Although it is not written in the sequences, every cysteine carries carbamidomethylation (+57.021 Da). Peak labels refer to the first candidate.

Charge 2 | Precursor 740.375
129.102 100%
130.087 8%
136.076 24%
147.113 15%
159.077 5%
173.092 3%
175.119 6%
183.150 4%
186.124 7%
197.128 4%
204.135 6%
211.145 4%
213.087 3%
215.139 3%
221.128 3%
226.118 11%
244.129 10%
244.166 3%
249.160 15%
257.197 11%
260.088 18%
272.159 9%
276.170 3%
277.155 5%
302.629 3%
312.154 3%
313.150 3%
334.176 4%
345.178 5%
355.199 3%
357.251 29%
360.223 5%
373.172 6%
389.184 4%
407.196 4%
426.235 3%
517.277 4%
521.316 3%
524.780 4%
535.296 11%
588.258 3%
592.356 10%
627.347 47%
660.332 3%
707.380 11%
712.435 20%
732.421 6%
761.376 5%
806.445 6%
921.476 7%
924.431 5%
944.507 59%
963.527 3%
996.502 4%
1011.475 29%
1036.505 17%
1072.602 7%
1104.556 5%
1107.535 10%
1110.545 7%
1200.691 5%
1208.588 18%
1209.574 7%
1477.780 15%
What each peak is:
mz,ion
129.102,y(1)-H2O
130.087,y(1)-NH3
147.113,y(1)
159.077,b(2)
244.166,a(3)
272.159,b(3)
355.199,b(4)-H2O
426.235,b(5)-H2O
521.316,y(4)
592.356,y(5)
707.380,y(6)
806.445,y(7)
921.476,y(8)
1036.505,y(9)
1107.535,y(10)
1208.588,y(11)
Best candidate: TGITADDVN[+0.9840]AAFRK
P(correct): 0.99
Other possibilities: none found
Modified residues: deamidation on N9; Elemental formula: C63H102N18O23; Theoretical neutral mass: 1478.7365 Da; Matched intensity: 33%; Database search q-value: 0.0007; Source protein: Glyceraldehyde-3-phosphate dehydrogenase (LOC100829538, A0A0Q3LKL4); Location: 333-346; Measured neutral mass: 1478.735 Da; Order taken from the database: T1-G2, A11-R13

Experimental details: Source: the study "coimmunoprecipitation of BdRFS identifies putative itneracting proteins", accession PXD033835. Organism: Brachypodium distachyon. The sample: material: leaf; health: healthy; extract: co-immunoprecipitation eluate, in-gel trypsin digest. For digestion, trypsin was used. The spectra were recorded on Q Exactive HF. These are deconvoluted peaks, so an ion of higher charge, the precursor included, can appear at its 1+ m/z.